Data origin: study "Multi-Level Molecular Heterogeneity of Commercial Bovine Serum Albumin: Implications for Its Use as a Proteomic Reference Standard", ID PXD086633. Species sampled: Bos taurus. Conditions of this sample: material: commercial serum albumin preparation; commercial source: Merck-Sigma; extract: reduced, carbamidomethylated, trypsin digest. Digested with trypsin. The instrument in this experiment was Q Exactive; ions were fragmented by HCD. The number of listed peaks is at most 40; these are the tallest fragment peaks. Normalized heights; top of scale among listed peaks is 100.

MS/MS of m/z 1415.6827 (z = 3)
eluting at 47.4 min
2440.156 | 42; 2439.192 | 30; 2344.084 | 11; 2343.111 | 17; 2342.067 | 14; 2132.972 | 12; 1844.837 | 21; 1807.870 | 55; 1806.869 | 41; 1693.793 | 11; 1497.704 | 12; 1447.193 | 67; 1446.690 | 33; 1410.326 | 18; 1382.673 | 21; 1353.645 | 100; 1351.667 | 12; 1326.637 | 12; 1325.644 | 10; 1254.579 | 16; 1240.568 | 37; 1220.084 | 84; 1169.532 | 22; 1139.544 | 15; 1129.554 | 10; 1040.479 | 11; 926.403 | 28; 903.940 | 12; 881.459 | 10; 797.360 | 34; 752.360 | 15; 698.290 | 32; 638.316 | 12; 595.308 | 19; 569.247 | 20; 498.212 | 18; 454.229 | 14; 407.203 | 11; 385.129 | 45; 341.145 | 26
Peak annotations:
341.15  internal-PEN
385.13  b3
454.23  internal-IPEN
498.21  b4
569.25  b5
595.31  internal-PPLTAD
638.32  y5
698.29  b6
752.36  y6
797.36  b7
903.94  b16++
926.40  b8
1040.48  y8
1139.54  y9
1169.53  b10
1220.08  y21++
1240.57  b11
1254.58  y10
1325.64  a12
1326.64  a12 isotope
1353.65  b12
1382.67  y11
1446.69  y25++
1447.19  y25++ isotope
1497.70  y12
1693.79  b15
1806.87  b16
1807.87  b16 isotope
1844.84  y15
2342.07  y20
2439.19  y21
Rank 1: SHC[+57.0215]IAEVEKDAIPENLPPLTADFAEDKDVC[+57.0215]KNYQEAK (confident, 99%)
Monoisotopic mass: 4244.0042 Da
Matched intensity: 86%
Cleavages seen: 20 of 36
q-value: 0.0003
From protein: Albumin (ALB, P02769)
Location: 310-346